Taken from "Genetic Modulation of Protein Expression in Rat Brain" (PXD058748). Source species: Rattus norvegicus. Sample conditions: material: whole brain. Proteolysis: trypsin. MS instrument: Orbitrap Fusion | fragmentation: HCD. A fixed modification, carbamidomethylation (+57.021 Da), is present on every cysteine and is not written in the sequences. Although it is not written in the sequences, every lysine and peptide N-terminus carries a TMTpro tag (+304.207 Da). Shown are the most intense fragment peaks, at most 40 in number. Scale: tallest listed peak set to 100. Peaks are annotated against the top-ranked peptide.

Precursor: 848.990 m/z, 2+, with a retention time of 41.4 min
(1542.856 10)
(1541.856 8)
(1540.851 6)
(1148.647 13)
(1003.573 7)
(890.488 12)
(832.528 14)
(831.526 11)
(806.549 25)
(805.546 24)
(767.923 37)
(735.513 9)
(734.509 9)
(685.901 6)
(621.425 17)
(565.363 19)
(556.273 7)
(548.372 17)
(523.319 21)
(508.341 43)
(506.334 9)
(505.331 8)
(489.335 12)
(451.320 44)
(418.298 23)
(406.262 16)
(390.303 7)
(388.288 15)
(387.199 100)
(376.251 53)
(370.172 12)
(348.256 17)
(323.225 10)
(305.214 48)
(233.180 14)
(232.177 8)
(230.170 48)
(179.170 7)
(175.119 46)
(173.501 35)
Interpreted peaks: 451.320 = y(1); 565.363 = y(2); 376.251 = b(1); 489.335 = b(2); 890.488 = b(6); 1003.573 = b(7); 348.256 = a(1); 305.214 = whole tag
Sequence: AIGNTELENK
Estimated confidence: confident, 99%
Other contenders: -
Modifications: only the fixed ones
Cleavages seen: 6 of 9
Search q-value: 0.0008